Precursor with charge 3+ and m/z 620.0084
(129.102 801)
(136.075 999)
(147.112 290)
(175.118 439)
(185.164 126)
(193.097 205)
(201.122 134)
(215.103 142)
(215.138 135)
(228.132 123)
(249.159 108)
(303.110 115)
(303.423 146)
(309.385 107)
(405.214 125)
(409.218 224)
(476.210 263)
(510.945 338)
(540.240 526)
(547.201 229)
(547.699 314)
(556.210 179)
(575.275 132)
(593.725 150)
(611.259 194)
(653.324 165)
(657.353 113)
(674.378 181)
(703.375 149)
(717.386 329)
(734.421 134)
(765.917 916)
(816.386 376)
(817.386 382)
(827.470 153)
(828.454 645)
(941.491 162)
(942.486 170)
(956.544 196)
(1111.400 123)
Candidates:
- VDIPSYQVKPGQ(+0.98)TIGVR (75%)
Observed mass: 1857.003 Da
Identified fragments:
- 175.118: y1
- 674.378: y6
- 828.454: y8
- 956.544: y9
- 717.386: y13²⁺
- 765.917: y14²⁺
- 510.945: y14³⁺
- 215.103: b2
- 657.353: b12²⁺
- 476.210: internal PSYQ
- 703.375: internal PSYQVK
- 136.075: imm(Y)

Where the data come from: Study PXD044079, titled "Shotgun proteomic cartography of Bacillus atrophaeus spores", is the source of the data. Species: Bacillus atrophaeus ATCC 9372. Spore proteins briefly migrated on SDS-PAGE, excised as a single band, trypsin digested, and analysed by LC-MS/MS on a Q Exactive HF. Sample details: strain: ATCC 9372; material: spores; extract: SDS-PAGE single band, trypsin digest. Enzyme: trypsin. The measurements were made on Q Exactive HF.